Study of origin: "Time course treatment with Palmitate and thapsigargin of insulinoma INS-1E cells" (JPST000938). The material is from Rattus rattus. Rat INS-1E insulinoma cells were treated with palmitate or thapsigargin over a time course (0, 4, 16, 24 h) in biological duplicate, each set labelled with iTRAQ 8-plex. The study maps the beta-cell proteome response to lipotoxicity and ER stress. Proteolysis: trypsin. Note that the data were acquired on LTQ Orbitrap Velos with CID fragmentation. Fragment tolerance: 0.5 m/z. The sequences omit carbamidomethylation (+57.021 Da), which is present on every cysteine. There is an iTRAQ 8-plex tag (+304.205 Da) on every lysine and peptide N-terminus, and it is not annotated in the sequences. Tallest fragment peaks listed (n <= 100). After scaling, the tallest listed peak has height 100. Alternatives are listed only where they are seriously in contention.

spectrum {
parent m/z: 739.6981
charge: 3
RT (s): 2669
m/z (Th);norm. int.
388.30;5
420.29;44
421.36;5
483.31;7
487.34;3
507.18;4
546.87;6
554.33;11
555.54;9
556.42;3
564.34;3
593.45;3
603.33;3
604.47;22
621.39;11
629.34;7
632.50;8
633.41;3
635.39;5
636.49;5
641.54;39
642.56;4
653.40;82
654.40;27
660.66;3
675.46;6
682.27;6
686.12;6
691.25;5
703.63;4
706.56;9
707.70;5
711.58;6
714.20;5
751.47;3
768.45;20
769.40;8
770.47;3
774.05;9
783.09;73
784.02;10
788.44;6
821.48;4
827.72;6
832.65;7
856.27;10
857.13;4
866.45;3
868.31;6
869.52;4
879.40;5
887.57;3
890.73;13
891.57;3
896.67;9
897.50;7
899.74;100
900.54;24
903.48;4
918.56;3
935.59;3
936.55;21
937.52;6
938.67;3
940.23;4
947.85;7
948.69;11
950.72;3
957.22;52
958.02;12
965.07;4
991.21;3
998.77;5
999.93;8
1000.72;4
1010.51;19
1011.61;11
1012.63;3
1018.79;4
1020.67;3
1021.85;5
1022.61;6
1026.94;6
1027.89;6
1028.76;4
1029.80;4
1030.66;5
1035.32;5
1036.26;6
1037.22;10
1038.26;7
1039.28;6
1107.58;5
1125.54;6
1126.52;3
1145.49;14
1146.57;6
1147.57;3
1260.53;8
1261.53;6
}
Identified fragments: 420.29 is b1 | 421.36 is b1 isotope | 483.31 is y5 | 554.33 is y6 | 564.34 is b3 | 603.33 is b4-18 | 604.47 is b9^2 | 621.39 is b4 | 632.50 is y12-18^2 | 635.39 is y7-18 | 641.54 is y12^2 | 653.40 is y7 | 654.40 is y7 isotope | 768.45 is y8 | 769.40 is y8 isotope | 774.05 is b12-18^2 | 783.09 is b12^2 | 821.48 is b6 | 856.27 is y17^2 | 896.67 is b15^2 | 899.74 is y18^2 | 936.55 is b7 | 937.52 is b7 isotope | 1010.51 is y10 | 1011.61 is y10 isotope | 1125.54 is y11 | 1126.52 is y11 isotope
Possible peptides:
1. DSGGISDRDLEDVAGHGGR: 99%
Chemical formula: C82[13C]7H145N30[15N]O35; Matched intensity: 55%; Bond coverage: 13 of 18; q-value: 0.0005